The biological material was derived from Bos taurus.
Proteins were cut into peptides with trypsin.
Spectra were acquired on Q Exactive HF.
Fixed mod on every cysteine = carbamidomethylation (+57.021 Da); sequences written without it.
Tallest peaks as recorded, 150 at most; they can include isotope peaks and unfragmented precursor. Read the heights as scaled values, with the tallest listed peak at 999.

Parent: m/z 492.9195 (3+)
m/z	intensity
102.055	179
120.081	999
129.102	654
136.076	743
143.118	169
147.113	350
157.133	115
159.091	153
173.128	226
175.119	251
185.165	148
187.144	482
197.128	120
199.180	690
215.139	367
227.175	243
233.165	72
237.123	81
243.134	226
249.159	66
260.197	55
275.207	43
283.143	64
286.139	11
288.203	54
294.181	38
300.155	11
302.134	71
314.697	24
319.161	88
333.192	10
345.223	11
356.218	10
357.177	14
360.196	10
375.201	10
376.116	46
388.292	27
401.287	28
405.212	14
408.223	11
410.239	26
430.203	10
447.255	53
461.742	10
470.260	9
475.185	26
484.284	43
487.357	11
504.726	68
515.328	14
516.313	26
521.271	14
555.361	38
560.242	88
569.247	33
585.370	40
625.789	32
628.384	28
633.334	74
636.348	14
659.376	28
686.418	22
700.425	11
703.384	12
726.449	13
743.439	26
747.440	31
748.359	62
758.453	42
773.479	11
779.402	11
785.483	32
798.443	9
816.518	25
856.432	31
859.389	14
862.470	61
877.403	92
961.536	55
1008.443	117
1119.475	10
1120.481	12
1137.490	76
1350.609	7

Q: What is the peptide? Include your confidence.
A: LLIEMEDWKGDK
P(correct): 0.99

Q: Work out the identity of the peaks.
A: 147.113 = y1, 319.161 = y3, 447.255 = y4, 633.334 = y5, 748.359 = y6, 877.403 = y7, 1008.443 = y8, 504.726 = y8²⁺, 1137.490 = y9, 569.247 = y9²⁺, 625.789 = y10²⁺, 227.175 = b2, 129.102 = y1-H2O, 302.134 = y3-NH3, 859.389 = y7-H2O, 430.203 = y7-H2O²⁺, 1119.475 = y9-H2O, 560.242 = y9-H2O²⁺, 199.180 = a2, 356.218 = int LIE, 376.116 = int MED, 102.055 = imm E, 159.091 = imm W, 1120.481 = y9-H2O+i

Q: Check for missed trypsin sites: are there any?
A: 1, namely after K9.

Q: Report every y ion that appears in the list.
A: y1, y3, y4, y5, y6, y7, y8, y9 and y10.

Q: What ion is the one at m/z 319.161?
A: The signal at m/z 319.161 is annotated y3: the last 3 residues (GDK), charge 1+.